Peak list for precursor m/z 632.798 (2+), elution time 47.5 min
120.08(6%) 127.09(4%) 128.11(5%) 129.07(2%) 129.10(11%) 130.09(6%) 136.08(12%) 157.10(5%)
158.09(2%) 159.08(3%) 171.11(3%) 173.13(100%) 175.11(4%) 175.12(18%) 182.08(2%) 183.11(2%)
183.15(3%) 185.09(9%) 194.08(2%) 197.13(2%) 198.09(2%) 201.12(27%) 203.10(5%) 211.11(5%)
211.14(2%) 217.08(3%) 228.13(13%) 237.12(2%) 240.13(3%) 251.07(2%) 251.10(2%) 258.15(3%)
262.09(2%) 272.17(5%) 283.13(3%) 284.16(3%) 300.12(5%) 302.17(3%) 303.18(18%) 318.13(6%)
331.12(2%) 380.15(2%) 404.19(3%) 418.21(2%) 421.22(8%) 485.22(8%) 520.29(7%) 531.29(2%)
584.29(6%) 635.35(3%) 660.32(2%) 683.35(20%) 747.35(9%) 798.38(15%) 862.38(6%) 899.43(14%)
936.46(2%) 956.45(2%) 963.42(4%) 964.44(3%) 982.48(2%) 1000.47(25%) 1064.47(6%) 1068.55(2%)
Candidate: SITTDYVYM[Oxidation]R (prob. 0.99)
Elemental formula: C55H85N13O19S | Calculated mass: 1263.5805 Da | Backbone bonds with an ion: 7 of 9 | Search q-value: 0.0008 | Protein match: SusD family protein (GCM10007049_36020, A0A918UX62) | Position in protein: 368-377 | Organism: Echinicola pacifica | Measured neutral mass: 1263.581 Da
Ions assigned:
120.08(6%)[unknown] 127.09(4%)[unknown] 128.11(5%)[unknown] 129.07(2%)[unknown] 129.10(11%)[unknown] 130.09(6%)[unknown] 136.08(12%)[Imm-Y] 157.10(5%)[unknown]
158.09(2%)[y1-NH3] 159.08(3%)[unknown] 171.11(3%)[unknown] 173.13(100%)[a2] 175.11(4%)[int(TT-CO)] 175.12(18%)[y1] 182.08(2%)[unknown] 183.11(2%)[b2-H2O]
183.15(3%)[unknown] 185.09(9%)[int(TT-H2O)] 194.08(2%)[unknown] 197.13(2%)[unknown] 198.09(2%)[unknown] 201.12(27%)[b2] 203.10(5%)[int(TT)] 211.11(5%)[unknown]
211.14(2%)[unknown] 217.08(3%)[int(TD)] 228.13(13%)[unknown] 237.12(2%)[unknown] 240.13(3%)[unknown] 251.07(2%)[unknown] 251.10(2%)[unknown] 258.15(3%)[unknown]
262.09(2%)[unknown] 272.17(5%)[unknown] 283.13(3%)[unknown] 284.16(3%)[b3-H2O] 300.12(5%)[int(TTD-H2O)] 302.17(3%)[b3] 303.18(18%)[unknown] 318.13(6%)[int(TTD)]
331.12(2%)[unknown] 380.15(2%)[int(TDY)] 404.19(3%)[unknown] 418.21(2%)[unknown] 421.22(8%)[y3-CH4SO] 485.22(8%)[y3] 520.29(7%)[y4-CH4SO] 531.29(2%)[unknown]
584.29(6%)[y4] 635.35(3%)[unknown] 660.32(2%)[unknown] 683.35(20%)[y5-CH4SO] 747.35(9%)[y5] 798.38(15%)[y6-CH4SO] 862.38(6%)[y6] 899.43(14%)[y7-CH4SO]
936.46(2%)[unknown] 956.45(2%)[unknown] 963.42(4%)[y7] 964.44(3%)[unknown] 982.48(2%)[unknown] 1000.47(25%)[y8-CH4SO] 1064.47(6%)[y8] 1068.55(2%)[unknown]

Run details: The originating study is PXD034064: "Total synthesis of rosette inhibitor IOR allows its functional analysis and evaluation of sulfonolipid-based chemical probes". Photoaffinity probe (7.5 µM) labelling with UV crosslinking, then click chemistry to biotin-TAMRA. Streptavidin enrichment with on-bead trypsin/Lys-C digestion, or in-gel digestion. Nano-LC on a 50 cm C18 column, DDA on Q Exactive Plus/HF. Protein cleavage by trypsin.